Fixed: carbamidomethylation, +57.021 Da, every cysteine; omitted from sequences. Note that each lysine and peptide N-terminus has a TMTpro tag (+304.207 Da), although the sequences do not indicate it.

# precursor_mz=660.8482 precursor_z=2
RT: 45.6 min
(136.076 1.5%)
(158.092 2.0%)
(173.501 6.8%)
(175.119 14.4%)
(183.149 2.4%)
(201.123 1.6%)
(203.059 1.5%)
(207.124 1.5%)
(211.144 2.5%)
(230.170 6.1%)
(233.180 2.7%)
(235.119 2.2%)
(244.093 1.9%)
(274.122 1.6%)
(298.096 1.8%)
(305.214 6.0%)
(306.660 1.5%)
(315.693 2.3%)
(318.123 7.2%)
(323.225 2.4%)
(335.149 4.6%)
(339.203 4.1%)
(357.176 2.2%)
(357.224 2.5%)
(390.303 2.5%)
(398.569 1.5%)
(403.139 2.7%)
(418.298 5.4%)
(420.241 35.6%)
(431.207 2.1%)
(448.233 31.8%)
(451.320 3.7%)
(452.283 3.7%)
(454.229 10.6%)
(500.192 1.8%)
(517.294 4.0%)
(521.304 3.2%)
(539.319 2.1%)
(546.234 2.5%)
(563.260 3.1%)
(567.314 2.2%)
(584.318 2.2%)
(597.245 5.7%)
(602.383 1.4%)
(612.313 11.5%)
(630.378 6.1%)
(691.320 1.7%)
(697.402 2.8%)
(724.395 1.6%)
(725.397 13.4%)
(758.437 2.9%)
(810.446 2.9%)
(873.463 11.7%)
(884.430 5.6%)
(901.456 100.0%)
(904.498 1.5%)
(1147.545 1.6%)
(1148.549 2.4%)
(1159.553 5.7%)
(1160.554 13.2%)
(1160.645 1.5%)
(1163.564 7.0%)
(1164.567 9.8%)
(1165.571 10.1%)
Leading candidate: DPLQDICR
Certainty: 99%
Modifications: only the fixed ones
Elemental formula: C49[13C]7H94N14[15N]2O18S
Calculated mass: 1319.6828 Da
Bonds covered: 7 of 7
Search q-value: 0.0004
From protein: RCG40012, isoform CRA_a (Pgm2l1, A6I6M0)
Measured neutral mass: 1319.682 Da
Residues whose order the peaks leave open: none
Peak assignments: 158.092 (y1-NH3); 175.119 (y1); 183.149 (internal PL-CO); 211.144 (internal PL); 244.093 (internal QD); 274.122 (internal IC); 305.214 (intact tag); 318.123 (y2-NH3); 335.149 (y2); 339.203 (internal PLQ); 357.176 (internal LQD); 420.241 (b1); 431.207 (y3-NH3); 448.233 (y3); 454.229 (internal PLQD); 517.294 (b2); 546.234 (y4-NH3); 563.260 (y4); 567.314 (internal PLQDI); 602.383 (a3); 630.378 (b3); 691.320 (y5); 758.437 (b4); 873.463 (b5); 884.430 (y7-NH3); 901.456 (y7)

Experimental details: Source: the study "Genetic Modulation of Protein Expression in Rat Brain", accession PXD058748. The sample was obtained from Rattus norvegicus. Sample details: material: whole brain. The peptides result from digestion with trypsin. Spectra from Orbitrap Fusion, fragmentation method HCD.